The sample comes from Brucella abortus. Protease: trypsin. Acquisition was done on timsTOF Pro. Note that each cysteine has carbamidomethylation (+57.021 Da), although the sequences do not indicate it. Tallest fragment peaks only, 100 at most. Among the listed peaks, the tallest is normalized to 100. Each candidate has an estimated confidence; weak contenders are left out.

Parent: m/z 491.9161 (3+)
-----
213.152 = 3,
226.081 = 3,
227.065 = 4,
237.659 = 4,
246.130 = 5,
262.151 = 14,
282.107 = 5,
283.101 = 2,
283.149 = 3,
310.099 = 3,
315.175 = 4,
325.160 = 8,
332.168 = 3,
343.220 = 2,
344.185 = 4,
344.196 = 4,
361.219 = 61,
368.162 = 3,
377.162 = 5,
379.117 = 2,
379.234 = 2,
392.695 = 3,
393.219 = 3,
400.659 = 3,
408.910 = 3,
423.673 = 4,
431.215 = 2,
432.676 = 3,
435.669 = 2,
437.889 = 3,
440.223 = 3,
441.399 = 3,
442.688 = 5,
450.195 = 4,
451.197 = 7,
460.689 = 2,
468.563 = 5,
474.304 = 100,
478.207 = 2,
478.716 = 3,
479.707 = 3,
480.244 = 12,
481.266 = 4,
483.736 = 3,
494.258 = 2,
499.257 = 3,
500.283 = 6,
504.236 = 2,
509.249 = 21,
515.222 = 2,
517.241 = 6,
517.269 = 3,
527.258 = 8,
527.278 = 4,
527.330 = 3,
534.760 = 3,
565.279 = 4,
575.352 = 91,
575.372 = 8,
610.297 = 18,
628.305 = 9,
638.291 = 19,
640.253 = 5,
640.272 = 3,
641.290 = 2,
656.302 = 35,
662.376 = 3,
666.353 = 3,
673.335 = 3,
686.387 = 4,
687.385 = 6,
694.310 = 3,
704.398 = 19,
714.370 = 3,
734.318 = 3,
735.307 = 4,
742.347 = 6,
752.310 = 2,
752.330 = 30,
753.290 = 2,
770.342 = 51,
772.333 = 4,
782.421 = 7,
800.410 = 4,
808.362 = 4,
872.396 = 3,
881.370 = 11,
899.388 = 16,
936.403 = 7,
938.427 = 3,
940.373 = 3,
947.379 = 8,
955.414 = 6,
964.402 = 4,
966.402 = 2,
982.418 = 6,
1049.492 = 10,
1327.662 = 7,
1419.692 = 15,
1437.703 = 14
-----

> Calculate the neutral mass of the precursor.
Take the m/z, subtract 1.00728, multiply what remains by 3, and you get 1472.726 Da.

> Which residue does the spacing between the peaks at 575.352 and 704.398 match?
The spacing of 129.046 matches glutamate (E), whose residue mass is 129.043.

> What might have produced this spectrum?
EGRPSENETLVSR
Estimated confidence: 0.99
Next best: none close

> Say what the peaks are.
  474.304 y(4)
  575.352 y(5)
  361.219 y(3)
  770.342 b(7)
  656.302 b(6)
  752.330 b(7)-H2O
  509.249 b(5)-H2O
  638.291 b(6)-H2O
  704.398 y(6)
  899.388 b(8)
  262.151 y(2)
  881.370 b(8)-H2O
  628.305 a(6)
  527.258 b(5)
  325.160 b(3)-H2O
  1327.662 y(12)-NH3
  742.347 a(7)
  982.418 b(9)-H2O
  377.162 b(7)-NH3 2+
  237.659 y(4) 2+
  686.387 y(6)-H2O
  315.175 a(3)
  450.195 b(8) 2+
  344.185 y(6)-NH3 2+
  344.196 y(3)-NH3
  440.223 b(4)

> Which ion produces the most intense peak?
m/z 474.304 is y(4): the last 4 residues (LVSR), charge 1+.

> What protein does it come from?
Polyribonucleotide nucleotidyltransferase (pnp, Q57A96), residues 81 to 93.

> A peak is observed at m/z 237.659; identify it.
It is y(4) 2+ at m/z 237.659: the last 4 residues (LVSR), charge 2+.

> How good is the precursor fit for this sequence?
Theory gives m/z 491.9146; the error is then +3.1 ppm.